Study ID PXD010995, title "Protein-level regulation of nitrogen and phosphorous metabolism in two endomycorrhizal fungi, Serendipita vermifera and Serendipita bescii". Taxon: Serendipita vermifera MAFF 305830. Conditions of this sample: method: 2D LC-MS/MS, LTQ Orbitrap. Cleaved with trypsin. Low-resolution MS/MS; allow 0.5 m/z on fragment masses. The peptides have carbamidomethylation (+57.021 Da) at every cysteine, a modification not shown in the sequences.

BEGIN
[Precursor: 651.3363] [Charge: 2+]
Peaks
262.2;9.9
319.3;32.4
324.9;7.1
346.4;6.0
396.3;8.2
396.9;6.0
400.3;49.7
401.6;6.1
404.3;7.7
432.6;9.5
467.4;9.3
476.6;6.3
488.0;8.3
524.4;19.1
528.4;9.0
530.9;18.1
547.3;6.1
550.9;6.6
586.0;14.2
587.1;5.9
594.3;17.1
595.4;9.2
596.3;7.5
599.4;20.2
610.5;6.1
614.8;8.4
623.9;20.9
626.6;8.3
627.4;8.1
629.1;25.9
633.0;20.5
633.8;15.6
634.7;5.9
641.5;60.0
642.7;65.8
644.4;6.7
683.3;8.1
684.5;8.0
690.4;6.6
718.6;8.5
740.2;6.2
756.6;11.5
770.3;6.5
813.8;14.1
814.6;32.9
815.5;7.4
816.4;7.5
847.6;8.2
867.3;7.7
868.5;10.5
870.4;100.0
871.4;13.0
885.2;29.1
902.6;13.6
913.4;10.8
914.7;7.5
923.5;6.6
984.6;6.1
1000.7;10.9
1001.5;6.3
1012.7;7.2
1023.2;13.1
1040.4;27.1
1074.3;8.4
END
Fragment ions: 400.3 = y3 | 528.4 = y4 | 641.5 = y5 | 756.6 = y6 | 870.4 = y8 | 594.3 = y11++ | 262.2 = b2 | 319.3 = b3 | 902.6 = b9 | 644.4 = b7-NH3 | 404.3 = a4 | 642.7 = precursor-H2O++ | 871.4 = y8 iso1
Match: NFGIGGDIQPQR - 0.99
Modified residues: none; Chemical formula: C56H88N18O18; Monoisotopic mass: 1300.6524 Da; Share of listed intensity explained: 42%; Bonds covered: 8 of 11; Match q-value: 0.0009; Precursor neutral mass: 1300.658 Da; Order not shown by the fragments: P10-R12